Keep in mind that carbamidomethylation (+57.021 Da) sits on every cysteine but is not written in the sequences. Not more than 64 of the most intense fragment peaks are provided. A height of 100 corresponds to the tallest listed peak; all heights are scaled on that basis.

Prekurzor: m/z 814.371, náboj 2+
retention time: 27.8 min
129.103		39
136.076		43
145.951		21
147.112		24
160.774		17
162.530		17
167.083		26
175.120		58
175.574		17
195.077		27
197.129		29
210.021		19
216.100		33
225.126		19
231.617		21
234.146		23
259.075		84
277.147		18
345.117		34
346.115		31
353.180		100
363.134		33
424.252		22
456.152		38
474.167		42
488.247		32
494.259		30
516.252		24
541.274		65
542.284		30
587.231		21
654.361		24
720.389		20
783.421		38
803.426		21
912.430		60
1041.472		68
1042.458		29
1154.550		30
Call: (-17.03)-QM(+15.99)SQLEEELGTAHR
Assignment confidence: very high, 99%
Close rivals: nothing close
Modifications: cyclisation to pyroglutamate on the N-terminus and oxidation on M2; Molecular formula: C66H106N20O26S; Matched intensity: 56%; Bonds covered: 9 of 13; From protein: Liprin-alpha-3 (Ppfia3, P60469)
Peak annotations: y(1) +R at 175.120, y(5) at 541.274, y(6) +L at 654.361, y(7) +E at 783.421, y(8) +E at 912.430, y(9) +E at 1041.472, y(10) +L at 1154.550, b(2) +(-17.03)-QM(+15.99) at 259.075, b(3) +S at 346.115, b(4) +Q at 474.167, b(5) +L at 587.231, b(2)-CH4SO at 195.077, b(4)-H2O at 456.152, internal-SQ at 216.100, internal-M(+15.99)SQ-H2O at 345.117, internal-M(+15.99)SQ at 363.134, y(5) isotope at 542.284, y(9) isotope at 1042.458

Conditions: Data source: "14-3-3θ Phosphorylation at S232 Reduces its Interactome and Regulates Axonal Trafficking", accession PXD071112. The sample was taken from Mus musculus. Proteolysis: trypsin. Fragmentation was carried out by HCD, with LTQ Orbitrap Velos as the instrument.